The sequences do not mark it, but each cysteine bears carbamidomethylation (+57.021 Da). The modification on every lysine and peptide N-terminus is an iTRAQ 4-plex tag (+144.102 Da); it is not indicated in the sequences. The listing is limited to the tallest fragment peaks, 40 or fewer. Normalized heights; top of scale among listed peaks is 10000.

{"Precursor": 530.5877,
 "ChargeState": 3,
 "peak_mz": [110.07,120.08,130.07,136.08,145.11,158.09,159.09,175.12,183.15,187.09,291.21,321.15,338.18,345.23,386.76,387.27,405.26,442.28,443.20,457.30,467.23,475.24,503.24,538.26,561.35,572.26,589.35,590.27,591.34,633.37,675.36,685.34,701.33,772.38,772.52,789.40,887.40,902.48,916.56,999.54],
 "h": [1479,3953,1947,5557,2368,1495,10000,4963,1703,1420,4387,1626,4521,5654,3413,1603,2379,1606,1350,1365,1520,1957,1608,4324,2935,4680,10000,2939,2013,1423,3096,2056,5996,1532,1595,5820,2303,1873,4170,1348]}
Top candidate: DGWSLWYAEYR - near certain, 99%
Mods: only the fixed ones
Monoisotopic mass: 1588.7432 Da
Explained intensity: 46%
Cleavages seen: 8 of 10
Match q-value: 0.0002
Organism: Mus musculus
Neutral mass: 1588.741 Da
Annotated peaks: 136.08 = immonium Y, 145.11 = intact tag, 158.09 = y1-NH3, 159.09 = immonium W, 175.12 = y1, 321.15 = y2-NH3, 338.18 = y2, 467.23 = y3, 475.24 = a3, 503.24 = b3, 538.26 = y4, 572.26 = b4-H2O, 590.27 = b4, 685.34 = b5-H2O, 701.33 = y5, 887.40 = y6

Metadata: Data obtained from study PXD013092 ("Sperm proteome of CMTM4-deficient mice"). Sample source (organism): Mus musculus. Recorded for this sample: material: sperm; itraq mix: Cmtm4 knockout and wild type. The digest was prepared with trypsin. MS/MS acquired on Q Exactive.